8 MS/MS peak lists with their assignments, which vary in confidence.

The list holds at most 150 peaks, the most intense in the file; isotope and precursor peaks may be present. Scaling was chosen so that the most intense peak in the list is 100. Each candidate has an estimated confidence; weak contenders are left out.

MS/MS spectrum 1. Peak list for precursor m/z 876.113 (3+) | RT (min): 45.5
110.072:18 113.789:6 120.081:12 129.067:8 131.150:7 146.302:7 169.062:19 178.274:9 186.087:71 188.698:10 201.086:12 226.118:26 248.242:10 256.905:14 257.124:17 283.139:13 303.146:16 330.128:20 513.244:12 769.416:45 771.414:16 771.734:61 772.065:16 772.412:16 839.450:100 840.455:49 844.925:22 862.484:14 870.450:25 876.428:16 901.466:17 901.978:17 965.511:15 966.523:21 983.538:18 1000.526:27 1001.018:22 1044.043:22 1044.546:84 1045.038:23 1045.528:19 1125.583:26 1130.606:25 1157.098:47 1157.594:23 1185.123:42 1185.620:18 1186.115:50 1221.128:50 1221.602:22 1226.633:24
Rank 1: GQAGPQSAQLSVFQTASQPSRPVHF isolated at M+1 - 45% / GQAGPQSAQLSVFQ[Deamidated]TASQPSRPVHF - 40% / other - 15%
Measured neutral mass: 2625.317 Da (M+1 peak)
Fragment ions for the first candidate: 110.07: imm H | 120.08: imm F | 169.06: b2-NH3 | 186.09: b2 | 226.12: internal AGP | 257.12: b3 | 283.14: internal GPQ | 303.15: y2 | 839.45: y7 | 840.46: y7 iso1 | 1000.53: y18++ | 1044.04: y19++ | 1044.55: y19++ iso1 | 1125.58: y10 | 1185.12: y22++ | 1185.62: y22++ iso1 | 1186.12: y22++ iso2 | 1226.63: y11

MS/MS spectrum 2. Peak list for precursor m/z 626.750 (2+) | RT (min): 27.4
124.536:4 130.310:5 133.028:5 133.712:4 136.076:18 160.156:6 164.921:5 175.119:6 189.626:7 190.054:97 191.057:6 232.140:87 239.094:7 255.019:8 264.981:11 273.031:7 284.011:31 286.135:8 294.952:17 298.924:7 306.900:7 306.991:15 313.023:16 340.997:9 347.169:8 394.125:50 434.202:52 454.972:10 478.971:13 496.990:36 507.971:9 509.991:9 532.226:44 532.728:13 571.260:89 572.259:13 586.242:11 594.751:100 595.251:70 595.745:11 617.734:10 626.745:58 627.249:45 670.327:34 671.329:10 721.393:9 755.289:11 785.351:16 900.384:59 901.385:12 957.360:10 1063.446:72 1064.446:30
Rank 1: [Acetyl]-M[Oxidation]YDDVHSDGR - 99%
Measured neutral mass: 1251.485 Da
Residues whose order the peaks leave open: none
Fragment ions: 136.08: imm Y | 175.12: y1 | 190.05: b1 | 191.06: b1 iso1 | 232.14: y2 | 286.14: y5++ | 347.17: y3 | 394.13: internal YDD | 434.20: y4 | 532.23: y9++ | 532.73: y9++ iso1 | 571.26: y5 | 572.26: y5 iso1 | 594.75: precursor-CH4SO++ | 595.25: precursor-CH4SO++ iso1 | 670.33: y6 | 671.33: y6 iso1 | 785.35: y7 | 900.38: y8 | 901.39: y8 iso1 | 957.36: b8-CH4SO | 1063.45: y9 | 1064.45: y9 iso1

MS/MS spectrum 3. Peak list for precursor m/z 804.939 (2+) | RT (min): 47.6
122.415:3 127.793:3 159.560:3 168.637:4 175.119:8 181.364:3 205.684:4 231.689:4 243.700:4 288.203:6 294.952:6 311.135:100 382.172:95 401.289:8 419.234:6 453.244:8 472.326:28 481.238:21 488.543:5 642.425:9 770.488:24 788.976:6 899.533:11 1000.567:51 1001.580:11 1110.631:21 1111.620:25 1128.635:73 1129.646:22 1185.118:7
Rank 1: [Gln->pyro-Glu]-QAQAVQTEQAVALLR - 99%
Measured neutral mass: 1607.863 Da
Residues whose order the peaks leave open: Q1-Q3, A10-V11
Fragment ions: 175.12: y1 | 288.20: y2 | 311.14: b3 | 382.17: b4 | 401.29: y3 | 453.24: a5 | 472.33: y4 | 481.24: b5 | 642.43: y6 | 770.49: y7 | 899.53: y8 | 1000.57: y9 | 1110.63: y10-H2O | 1111.62: y10-NH3 | 1128.64: y10 | 1129.65: y10 iso1

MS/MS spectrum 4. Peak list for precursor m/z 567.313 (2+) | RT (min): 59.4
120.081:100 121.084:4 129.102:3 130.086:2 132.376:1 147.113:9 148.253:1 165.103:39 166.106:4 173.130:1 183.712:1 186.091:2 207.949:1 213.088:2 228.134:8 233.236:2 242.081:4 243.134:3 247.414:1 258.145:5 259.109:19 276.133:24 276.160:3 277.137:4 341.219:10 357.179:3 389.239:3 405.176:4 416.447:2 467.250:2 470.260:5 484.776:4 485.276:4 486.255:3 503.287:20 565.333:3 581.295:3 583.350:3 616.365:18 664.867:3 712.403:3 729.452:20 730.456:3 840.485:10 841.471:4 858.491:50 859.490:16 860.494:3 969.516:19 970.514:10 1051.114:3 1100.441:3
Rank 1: FQELLNLEK - 99%
Measured neutral mass: 1132.611 Da
Residues whose order the peaks leave open: F1-Q2, L7-E8
Fragment ions: 120.08: imm F | 121.08: imm F iso1 | 129.10: y1-H2O | 130.09: y1-NH3 | 147.11: y1 | 228.13: internal LN | 243.13: internal EL | 258.15: y2-H2O | 259.11: b2-NH3 | 276.13: b2 | 277.14: b2 iso1 | 341.22: internal LLN | 357.18: internal NLE | 389.24: y3 | 405.18: b3 | 470.26: internal ELLN | 484.78: y8-H2O++ | 485.28: y8-H2O++ iso1 | 486.26: y4-NH3 | 503.29: y4 | 616.37: y5 | 729.45: y6 | 730.46: y6 iso1 | 840.49: y7-H2O | 841.47: y7-NH3 | 858.49: y7 | 859.49: y7 iso1 | 860.49: y7 iso2

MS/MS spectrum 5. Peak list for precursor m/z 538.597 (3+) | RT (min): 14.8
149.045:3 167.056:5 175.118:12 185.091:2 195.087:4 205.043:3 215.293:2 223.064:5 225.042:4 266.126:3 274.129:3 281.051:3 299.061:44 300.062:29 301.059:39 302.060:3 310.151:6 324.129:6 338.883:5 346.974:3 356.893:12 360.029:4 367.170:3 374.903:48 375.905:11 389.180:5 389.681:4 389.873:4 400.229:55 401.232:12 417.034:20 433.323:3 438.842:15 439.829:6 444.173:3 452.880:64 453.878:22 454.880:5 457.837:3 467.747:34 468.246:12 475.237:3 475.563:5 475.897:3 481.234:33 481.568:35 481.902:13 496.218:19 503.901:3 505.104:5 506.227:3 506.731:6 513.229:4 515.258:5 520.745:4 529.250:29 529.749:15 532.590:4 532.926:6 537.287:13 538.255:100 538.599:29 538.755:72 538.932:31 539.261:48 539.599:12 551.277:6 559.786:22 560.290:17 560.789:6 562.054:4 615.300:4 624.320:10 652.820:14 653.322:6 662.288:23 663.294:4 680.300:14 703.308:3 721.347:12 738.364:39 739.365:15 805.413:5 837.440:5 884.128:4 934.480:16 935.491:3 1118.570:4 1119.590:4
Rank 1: ATHGEPSPVNSHPQR - 99%
Measured neutral mass: 1612.769 Da
Residues whose order the peaks leave open: A1-T2, P6-S7, S11-H12, P13-Q14
Fragment ions: 175.12: y1 | 310.15: b3 | 324.13: internal HGE | 367.17: b4 | 389.18: b8++ | 389.68: b8++ iso1 | 400.23: y3 | 401.23: y3 iso1 | 467.75: y8++ | 468.25: y8++ iso1 | 481.23: y13+++ | 481.57: y13+++ iso1 | 481.90: y13+++ iso2 | 496.22: b5 | 532.59: precursor-H2O+++ | 532.93: precursor-NH3+++ | 538.60: precursor+++ | 538.93: precursor+++ iso1 | 539.26: precursor+++ iso2 | 539.60: precursor+++ iso3 | 551.28: y10-NH3++ | 559.79: y10++ | 560.29: y10++ iso1 | 560.79: y10++ iso2 | 615.30: y11-H2O++ | 624.32: y5 | 652.82: y12++ | 653.32: y12++ iso1 | 662.29: b7-H2O | 663.29: b7-H2O iso1 | 680.30: b7 | 721.35: y13++ | 738.36: y6 | 739.37: y6 iso1 | 837.44: y7 | 934.48: y8 | 935.49: y8 iso1 | 1118.57: y10

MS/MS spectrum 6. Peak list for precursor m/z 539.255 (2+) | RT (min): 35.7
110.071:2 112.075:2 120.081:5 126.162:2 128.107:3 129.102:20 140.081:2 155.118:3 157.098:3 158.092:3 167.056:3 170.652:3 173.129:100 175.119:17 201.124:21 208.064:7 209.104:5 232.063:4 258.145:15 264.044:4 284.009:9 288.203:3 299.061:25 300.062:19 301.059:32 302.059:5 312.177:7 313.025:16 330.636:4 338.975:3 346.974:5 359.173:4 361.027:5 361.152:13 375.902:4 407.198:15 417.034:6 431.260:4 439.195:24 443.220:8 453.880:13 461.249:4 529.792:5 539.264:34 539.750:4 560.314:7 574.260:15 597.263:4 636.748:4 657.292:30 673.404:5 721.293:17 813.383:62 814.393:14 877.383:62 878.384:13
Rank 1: TVGVM[Oxidation]MMHR - 95%
Measured neutral mass: 1076.495 Da
Residues whose order the peaks leave open: T1-V2
Fragment ions: 110.07: imm H | 129.10: internal VG-CO | 157.10: internal VG | 158.09: y1-NH3 | 173.13: a2 | 175.12: y1 | 201.12: b2 | 258.15: b3 | 312.18: y2 | 361.15: y5++ | 407.20: y7-CH4SO++ | 439.20: y7++ | 443.22: y3 | 574.26: y4 | 657.29: y5-CH4SO | 721.29: y5 | 813.38: y7-CH4SO | 814.39: y7-CH4SO iso1 | 877.38: y7 | 878.38: y7 iso1

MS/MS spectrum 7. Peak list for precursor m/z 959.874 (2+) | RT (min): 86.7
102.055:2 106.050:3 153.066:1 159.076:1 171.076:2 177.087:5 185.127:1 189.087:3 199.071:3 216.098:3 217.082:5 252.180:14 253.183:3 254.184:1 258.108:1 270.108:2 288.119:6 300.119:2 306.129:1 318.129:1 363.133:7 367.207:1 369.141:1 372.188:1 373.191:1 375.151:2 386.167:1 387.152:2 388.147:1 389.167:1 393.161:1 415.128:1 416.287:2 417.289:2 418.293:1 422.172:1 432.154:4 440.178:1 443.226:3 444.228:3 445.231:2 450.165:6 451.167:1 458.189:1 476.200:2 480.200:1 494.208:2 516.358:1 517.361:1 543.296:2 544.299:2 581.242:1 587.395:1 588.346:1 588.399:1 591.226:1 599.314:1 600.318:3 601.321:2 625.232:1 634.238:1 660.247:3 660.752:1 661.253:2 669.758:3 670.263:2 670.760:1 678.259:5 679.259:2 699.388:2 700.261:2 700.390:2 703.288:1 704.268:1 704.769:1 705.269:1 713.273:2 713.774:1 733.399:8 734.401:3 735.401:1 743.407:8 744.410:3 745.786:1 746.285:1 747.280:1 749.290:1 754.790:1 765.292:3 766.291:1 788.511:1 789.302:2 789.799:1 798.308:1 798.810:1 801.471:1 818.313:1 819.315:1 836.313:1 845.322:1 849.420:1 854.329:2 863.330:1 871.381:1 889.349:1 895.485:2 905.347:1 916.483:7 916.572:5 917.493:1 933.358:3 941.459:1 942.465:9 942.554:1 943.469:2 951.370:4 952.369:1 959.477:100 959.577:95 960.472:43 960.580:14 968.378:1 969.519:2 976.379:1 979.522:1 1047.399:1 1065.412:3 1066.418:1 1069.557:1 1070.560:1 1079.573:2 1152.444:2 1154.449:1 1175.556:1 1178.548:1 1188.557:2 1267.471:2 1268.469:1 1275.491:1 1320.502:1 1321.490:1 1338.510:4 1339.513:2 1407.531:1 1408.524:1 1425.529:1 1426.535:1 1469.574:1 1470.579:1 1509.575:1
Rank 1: SGAM[Oxidation]SPMSWNSDASTSEAS - 99%
Measured neutral mass: 1917.733 Da
Residues whose order the peaks leave open: S1-A3, P6-M7
Fragment ions: 102.06: imm E | 106.05: y1 | 159.08: y2-H2O | 177.09: y2 | 216.10: b3 | 288.12: y3-H2O | 300.12: internal TSE-H2O | 306.13: y3 | 318.13: internal TSE | 363.13: b4 | 375.15: y4-H2O | 386.17: b5-CH4SO | 388.15: internal NSDA | 389.17: internal TSEA | 393.16: y4 | 422.17: a5 | 432.15: b5-H2O | 450.17: b5 | 451.17: b5 iso1 | 476.20: y5-H2O | 494.21: y5 | 581.24: y6 | 660.25: b7-H2O | 661.25: b7-H2O iso1 | 678.26: b7 | 679.26: b7 iso1 | 703.29: internal PMSWNS | 747.28: b8-H2O | 749.29: y8-H2O | 765.29: b8 | 766.29: b8 iso1 | 854.33: y9 | 933.36: b9-H2O | 951.37: b9 | 952.37: b9 iso1 | 968.38: y10 | 1047.40: b10-H2O | 1065.41: b10 | 1066.42: b10 iso1 | 1152.44: b11 | 1154.45: y11 | 1267.47: b12 | 1268.47: b12 iso1 | 1320.50: b13-H2O | 1338.51: b13 | 1339.51: b13 iso1 | 1407.53: b14-H2O | 1408.52: b14-H2O iso1 | 1425.53: b14 | 1426.54: b14 iso1 | 1469.57: y14 | 1470.58: y14 iso1 | 1509.58: b15-NH3

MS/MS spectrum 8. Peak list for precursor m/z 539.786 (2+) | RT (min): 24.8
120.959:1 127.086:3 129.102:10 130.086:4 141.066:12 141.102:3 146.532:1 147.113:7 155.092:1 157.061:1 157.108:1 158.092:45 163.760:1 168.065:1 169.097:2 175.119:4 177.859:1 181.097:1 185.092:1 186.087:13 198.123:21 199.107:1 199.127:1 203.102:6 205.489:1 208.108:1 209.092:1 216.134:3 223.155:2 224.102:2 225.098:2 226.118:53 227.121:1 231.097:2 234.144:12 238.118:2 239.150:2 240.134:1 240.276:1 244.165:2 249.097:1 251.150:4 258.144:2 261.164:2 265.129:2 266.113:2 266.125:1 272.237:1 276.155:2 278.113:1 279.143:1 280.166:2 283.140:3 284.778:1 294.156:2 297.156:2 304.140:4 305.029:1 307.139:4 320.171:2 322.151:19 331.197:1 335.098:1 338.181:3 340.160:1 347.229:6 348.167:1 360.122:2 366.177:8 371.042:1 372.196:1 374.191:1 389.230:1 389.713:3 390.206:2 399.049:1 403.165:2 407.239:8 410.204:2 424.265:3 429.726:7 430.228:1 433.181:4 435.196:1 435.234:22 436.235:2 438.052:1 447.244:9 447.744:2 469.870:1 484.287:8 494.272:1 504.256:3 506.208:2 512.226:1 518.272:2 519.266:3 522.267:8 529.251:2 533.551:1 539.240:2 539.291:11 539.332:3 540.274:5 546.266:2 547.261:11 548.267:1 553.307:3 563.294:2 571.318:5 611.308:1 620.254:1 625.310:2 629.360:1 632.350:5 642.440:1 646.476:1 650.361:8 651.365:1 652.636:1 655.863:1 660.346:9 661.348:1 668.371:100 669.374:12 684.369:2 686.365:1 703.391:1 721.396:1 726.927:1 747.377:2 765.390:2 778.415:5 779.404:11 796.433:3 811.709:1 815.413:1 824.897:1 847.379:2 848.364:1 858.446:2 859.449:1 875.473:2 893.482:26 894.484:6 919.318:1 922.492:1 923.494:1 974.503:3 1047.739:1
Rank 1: NAPQPSHISK - 99%
Measured neutral mass: 1077.557 Da
Residues whose order the peaks leave open: N1-A2
Fragment ions: 129.10: y1-H2O | 130.09: y1-NH3 | 141.10: internal AP-CO | 147.11: y1 | 158.09: a2 | 169.10: internal AP | 185.09: internal PS | 186.09: b2 | 198.12: internal PQ-CO | 199.13: internal PQ-CO iso1 | 216.13: y2-H2O | 223.16: internal HI-CO | 225.10: internal SH | 226.12: internal PQ | 227.12: internal PQ iso1 | 234.14: y2 | 251.15: internal HI | 265.13: b3-H2O | 266.11: b3-NH3 | 283.14: b3 | 297.16: internal APQ | 304.14: internal PSH-H2O | 320.17: internal SHI-H2O | 322.15: internal PSH | 338.18: internal SHI | 347.23: y3 | 389.71: y7-H2O++ | 390.21: y7-NH3++ | 410.20: internal PQPS | 435.23: internal PSHI | 436.24: internal PSHI iso1 | 447.24: y8++ | 447.74: y8++ iso1 | 484.29: y4 | 522.27: internal PSHIS | 547.26: internal PQPSH | 548.27: internal PQPSH iso1 | 553.31: y5-H2O | 571.32: y5 | 650.36: y6-H2O | 651.37: y6-H2O iso1 | 660.35: internal PQPSHI | 661.35: internal PQPSHI iso1 | 668.37: y6 | 669.37: y6 iso1 | 778.42: y7-H2O | 779.40: y7-NH3 | 796.43: y7 | 875.47: y8-H2O | 893.48: y8 | 894.48: y8 iso1

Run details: Source organism: Homo sapiens. Fragmentation = HCD.